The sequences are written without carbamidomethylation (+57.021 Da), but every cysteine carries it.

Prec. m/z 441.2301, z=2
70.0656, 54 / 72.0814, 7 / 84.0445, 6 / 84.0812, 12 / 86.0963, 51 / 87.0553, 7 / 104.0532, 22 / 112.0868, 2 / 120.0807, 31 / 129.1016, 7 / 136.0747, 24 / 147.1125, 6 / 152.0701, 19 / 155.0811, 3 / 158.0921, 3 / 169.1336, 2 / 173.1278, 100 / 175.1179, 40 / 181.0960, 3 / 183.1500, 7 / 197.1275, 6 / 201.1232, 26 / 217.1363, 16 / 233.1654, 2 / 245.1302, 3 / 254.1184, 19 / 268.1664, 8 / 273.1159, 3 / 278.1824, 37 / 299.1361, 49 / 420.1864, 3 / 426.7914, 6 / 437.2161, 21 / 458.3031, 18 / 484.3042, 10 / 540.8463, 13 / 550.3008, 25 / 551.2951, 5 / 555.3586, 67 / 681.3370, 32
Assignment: SLMIFDR
Estimated probability: 95%
Modified residues: none; Elemental formula: C39H64N10O11S; Precursor error: -2.3 ppm; Matched intensity: 49%; Cleavages seen: 4 of 6; Taxon: Saccharomyces cerevisiae; Measured neutral mass: 880.446 Da; Order not fixed by the main ion series: S1-L2, F5-D6
Fragment matches:
| m/z | ion |
|---|---|
| 86.10 | immonium L/I |
| 104.05 | immonium M |
| 112.09 | immonium R-NH3 |
| 120.08 | immonium F |
| 158.09 | y1-NH3 |
| 173.13 | a2 |
| 175.12 | y1 |
| 201.12 | b2 |
| 217.14 | int(LM-CO) |
| 245.13 | int(LM) |
| 273.12 | y2-NH3 |
| 420.19 | y3-NH3 |
| 437.22 | y3 |
| 550.30 | y4 |
| 681.34 | y5 |

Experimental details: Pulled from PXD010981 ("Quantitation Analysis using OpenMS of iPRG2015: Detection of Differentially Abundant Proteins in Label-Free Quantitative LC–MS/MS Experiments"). Sample species: Saccharomyces cerevisiae. Benchmark study testing how statistical analysis affects the detection of differentially abundant proteins in label-free LC-MS/MS. Four samples with a constant yeast tryptic digest background were spiked with six proteins at different known amounts, and each sample was analysed in three acquisitions. This project holds the OpenMS analysis exported to mzTab. Sample conditions: strain: S288c (ATCC 204508); material: tryptic digest of whole cells with spiked-in protein digests; spike-in mixture: sample 1. Protease: trypsin. Which instrument and fragmentation? Q Exactive and HCD.